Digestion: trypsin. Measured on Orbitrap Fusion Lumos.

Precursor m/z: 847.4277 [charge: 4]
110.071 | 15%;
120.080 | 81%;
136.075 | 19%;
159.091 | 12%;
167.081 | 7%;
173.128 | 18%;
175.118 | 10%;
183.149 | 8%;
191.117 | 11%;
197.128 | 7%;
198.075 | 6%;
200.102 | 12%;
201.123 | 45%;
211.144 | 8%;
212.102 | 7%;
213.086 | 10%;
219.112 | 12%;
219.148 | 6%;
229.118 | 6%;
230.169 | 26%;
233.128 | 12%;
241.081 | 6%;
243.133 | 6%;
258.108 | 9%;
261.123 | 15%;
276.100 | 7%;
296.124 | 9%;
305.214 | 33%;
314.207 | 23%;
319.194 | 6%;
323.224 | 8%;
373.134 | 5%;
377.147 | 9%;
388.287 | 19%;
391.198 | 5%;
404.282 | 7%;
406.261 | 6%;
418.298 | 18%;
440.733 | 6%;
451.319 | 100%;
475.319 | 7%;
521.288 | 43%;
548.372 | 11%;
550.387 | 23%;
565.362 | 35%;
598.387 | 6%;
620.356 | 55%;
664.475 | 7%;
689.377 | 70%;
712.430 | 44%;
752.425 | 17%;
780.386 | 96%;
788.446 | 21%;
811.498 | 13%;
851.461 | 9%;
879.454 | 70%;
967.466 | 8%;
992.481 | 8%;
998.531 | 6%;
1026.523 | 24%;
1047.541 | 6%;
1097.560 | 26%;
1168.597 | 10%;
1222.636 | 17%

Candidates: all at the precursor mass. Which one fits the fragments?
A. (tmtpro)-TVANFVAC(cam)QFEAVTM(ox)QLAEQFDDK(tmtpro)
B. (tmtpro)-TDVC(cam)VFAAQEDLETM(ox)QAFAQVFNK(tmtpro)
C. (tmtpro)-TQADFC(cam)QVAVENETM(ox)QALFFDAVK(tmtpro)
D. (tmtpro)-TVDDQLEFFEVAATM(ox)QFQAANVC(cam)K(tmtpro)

(tmtpro)-TDVC(cam)VFAAQEDLETM(ox)QAFAQVFNK(tmtpro), option B.

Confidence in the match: almost certain
What each peak is: imm. F 120.08, int. FA-CO 191.12, int. AQ 200.10, int. DL-CO 201.12, int. FA 219.11, int. DL 229.12, int. LE 243.13, int. QE 258.11, int. M(ox)Q 276.10, tag ion 305.21, int. QED 373.13, int. TM(ox)Q 377.15, b1 406.26, y1 451.32, b2 521.29, y2 565.36, b3 620.36, y3 712.43, b4 780.39, y4 811.50, a5 851.46, b5 879.45, a6 998.53, b6 1026.52, b7 1097.56, b8 1168.60